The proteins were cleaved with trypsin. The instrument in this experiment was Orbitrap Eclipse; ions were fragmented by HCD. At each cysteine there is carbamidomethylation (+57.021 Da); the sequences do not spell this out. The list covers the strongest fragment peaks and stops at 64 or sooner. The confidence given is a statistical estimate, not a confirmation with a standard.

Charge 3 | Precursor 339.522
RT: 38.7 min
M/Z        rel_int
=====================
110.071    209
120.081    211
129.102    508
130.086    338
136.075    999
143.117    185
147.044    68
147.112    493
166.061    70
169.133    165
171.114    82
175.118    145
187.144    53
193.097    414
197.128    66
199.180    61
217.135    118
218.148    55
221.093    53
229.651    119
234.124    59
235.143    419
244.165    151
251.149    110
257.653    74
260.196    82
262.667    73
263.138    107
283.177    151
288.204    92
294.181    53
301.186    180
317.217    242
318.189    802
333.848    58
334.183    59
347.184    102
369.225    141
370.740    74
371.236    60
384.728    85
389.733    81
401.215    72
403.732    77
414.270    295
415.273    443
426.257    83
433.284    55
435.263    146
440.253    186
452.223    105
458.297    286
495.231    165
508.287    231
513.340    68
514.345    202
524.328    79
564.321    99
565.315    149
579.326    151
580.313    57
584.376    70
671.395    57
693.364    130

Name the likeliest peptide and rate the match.
M[Oxidation]ERPGLGIK 0.99

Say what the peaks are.
129.102 (y1-H2O) | 130.086 (y1-NH3) | 147.112 (y1) | 244.165 (y5++) | 260.196 (y2) | 317.217 (y3) | 318.189 (prec-CH4SO+++) | 333.848 (prec-NH3+++) | 334.183 (prec-NH3+++ 13C) | 370.740 (y7++) | 426.257 (y8-H2O++) | 435.263 (y8++) | 584.376 (y6) | 693.364 (b7-CH4SO)

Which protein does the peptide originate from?
Inositol-3-phosphate synthase 1 (Isyna1, A0A061IMX3), residues 508 to 516; the same sequence is also encoded elsewhere (other genes: 1).

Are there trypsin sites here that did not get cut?
None were missed.

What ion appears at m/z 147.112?
What appears at m/z 147.112 is y1, namely the last residue (K), charge 1+.